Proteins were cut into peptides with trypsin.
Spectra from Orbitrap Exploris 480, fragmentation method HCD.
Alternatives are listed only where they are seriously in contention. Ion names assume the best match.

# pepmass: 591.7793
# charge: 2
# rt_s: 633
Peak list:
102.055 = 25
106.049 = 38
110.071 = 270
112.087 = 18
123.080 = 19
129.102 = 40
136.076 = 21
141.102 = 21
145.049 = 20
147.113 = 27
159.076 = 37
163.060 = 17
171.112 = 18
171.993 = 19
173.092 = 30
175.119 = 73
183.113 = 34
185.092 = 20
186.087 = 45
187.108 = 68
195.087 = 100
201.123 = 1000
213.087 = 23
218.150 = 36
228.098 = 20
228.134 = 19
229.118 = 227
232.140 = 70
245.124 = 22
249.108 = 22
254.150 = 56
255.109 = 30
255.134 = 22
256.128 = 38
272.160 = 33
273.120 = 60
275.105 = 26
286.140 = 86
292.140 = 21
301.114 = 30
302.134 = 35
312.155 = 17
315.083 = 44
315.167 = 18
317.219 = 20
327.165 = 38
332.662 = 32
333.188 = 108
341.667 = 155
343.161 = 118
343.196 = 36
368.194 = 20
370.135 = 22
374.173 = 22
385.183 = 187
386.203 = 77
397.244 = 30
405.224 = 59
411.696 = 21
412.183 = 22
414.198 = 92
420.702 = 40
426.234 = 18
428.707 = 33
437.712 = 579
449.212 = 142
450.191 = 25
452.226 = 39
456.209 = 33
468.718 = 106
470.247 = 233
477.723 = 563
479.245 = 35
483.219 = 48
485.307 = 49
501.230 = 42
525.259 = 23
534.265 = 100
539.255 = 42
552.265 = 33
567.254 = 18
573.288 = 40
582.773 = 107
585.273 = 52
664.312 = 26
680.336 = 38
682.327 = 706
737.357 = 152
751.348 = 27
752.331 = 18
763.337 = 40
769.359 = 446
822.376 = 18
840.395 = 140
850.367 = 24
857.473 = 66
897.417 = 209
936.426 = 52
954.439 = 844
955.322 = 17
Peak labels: 110.071 is H immonium, 112.087 is R-17 immonium, 159.076 is internal-AS, 171.112 is internal-LG, 175.119 is y1, 185.092 is internal-SP, 186.087 is internal-GGA, 201.123 is a2, 213.087 is internal-PD, 228.134 is internal-LGG, 229.118 is b2, 232.140 is y2, 256.128 is internal-ASP, 273.120 is internal-GGAS, 286.140 is b3, 315.167 is a4, 332.662 is y6-18^2, 333.188 is y3, 341.667 is y6^2, 343.161 is b4, 385.183 is y7^2, 386.203 is a5, 411.696 is y8-18^2, 414.198 is b5, 420.702 is y8^2, 449.212 is y9^2, 468.718 is y10-18^2, 470.247 is y4, 477.723 is y10^2, 483.219 is b6-18, 501.230 is b6, 525.259 is y11-18^2, 534.265 is y11^2, 582.773 is precursor-18^2, 585.273 is y5, 664.312 is y6-18, 682.327 is y6, 751.348 is y7-18, 752.331 is y7-17, 769.359 is y7, 822.376 is a9, 840.395 is y8, 850.367 is b9, 897.417 is y9, 936.426 is y10-18, 954.439 is y10
Interpretation: DLGGASPDHTGR - high
Mods: none
Elemental formula: C47H75N17O19
Calculated mass: 1181.5425 Da
Precursor error: +1.3 ppm
Explained intensity: 74%
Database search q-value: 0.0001